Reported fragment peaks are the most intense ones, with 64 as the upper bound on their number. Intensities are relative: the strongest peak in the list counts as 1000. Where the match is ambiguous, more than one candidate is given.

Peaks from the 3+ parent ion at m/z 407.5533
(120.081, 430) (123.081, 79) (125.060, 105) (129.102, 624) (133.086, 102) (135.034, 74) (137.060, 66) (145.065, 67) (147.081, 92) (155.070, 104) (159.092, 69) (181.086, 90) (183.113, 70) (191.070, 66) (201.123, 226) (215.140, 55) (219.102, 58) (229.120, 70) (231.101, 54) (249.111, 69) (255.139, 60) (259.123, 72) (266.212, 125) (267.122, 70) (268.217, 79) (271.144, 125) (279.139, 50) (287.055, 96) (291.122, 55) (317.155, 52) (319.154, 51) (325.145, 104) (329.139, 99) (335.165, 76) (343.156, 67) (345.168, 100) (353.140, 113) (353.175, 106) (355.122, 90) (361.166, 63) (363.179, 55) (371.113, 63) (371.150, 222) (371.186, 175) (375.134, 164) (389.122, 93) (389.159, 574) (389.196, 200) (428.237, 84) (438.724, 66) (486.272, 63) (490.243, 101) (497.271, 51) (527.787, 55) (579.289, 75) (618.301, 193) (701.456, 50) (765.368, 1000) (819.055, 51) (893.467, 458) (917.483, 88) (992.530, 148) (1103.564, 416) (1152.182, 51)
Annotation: {"120.081": "immonium F", "159.092": "immonium W", "201.123": "a2", "229.120": "b2", "438.724": "y6-17^2", "490.243": "y3", "618.301": "y4", "765.368": "y5", "893.467": "y6", "992.530": "y7", "1103.564": "y8-18"}
Candidate: VEVKFQERW, high
Modified residues: none
Monoisotopic mass: 1219.6350 Da
Bonds covered: 5 of 8
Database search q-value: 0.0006
Observed mass: 1219.638 Da
Order not fixed by the main ion series: V1-E2, E7-W9

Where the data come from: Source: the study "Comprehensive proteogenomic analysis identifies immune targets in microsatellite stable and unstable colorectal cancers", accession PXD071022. The analysed material came from Homo sapiens. Sample conditions: material: primary tumor tissue (sigmoid colon); clinical group: colon adenocarcinoma; extract: HLA class I peptides (W6/32 immunoprecipitation). The analysis was done without digesting the sample with a protease. What were the spectra measured on? Orbitrap Ascend.